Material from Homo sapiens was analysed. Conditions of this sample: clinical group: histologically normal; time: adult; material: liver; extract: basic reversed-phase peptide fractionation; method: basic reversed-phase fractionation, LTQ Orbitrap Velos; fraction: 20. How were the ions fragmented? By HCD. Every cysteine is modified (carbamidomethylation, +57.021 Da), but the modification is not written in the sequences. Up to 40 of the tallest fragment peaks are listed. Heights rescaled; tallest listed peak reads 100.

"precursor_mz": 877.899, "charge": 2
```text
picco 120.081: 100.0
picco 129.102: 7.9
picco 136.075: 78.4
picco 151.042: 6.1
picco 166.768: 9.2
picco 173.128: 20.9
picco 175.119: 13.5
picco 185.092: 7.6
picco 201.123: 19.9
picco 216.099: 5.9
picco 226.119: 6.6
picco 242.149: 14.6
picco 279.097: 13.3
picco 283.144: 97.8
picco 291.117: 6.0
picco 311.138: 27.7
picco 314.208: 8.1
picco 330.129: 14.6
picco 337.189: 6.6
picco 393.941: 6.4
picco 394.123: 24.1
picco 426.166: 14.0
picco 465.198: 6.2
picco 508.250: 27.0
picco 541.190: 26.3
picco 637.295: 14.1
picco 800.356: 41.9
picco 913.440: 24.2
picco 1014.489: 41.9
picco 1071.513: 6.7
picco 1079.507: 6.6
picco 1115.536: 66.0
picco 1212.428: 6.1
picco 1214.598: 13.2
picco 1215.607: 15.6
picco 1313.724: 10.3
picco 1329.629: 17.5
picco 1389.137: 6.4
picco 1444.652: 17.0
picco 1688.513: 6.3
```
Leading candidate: FYDDVTTLYEGFQ(deam)R
Certainty: high, 99%
Alternative assignments: none found
Modifications: deamidation on Q13; Elemental formula: C81H111N17O27; Theoretical neutral mass: 1753.7835 Da; Share of listed intensity explained: 84%; Species: Homo sapiens; Residues whose order the peaks leave open: F1-Y2, G11-Q13
Marked peaks: 120.08: imm(F), 136.08: imm(Y), 173.13: int VT-CO, 175.12: y1, 201.12: int VT, 279.10: int YD, 283.14: a2, 311.14: b2, 330.13: int DDV, 394.12: int YDD, 426.17: b3, 508.25: y4, 541.19: b4, 637.30: y5, 800.36: y6, 913.44: y7, 1014.49: y8, 1115.54: y9, 1214.60: y10, 1215.61: y10 13C, 1329.63: y11, 1444.65: y12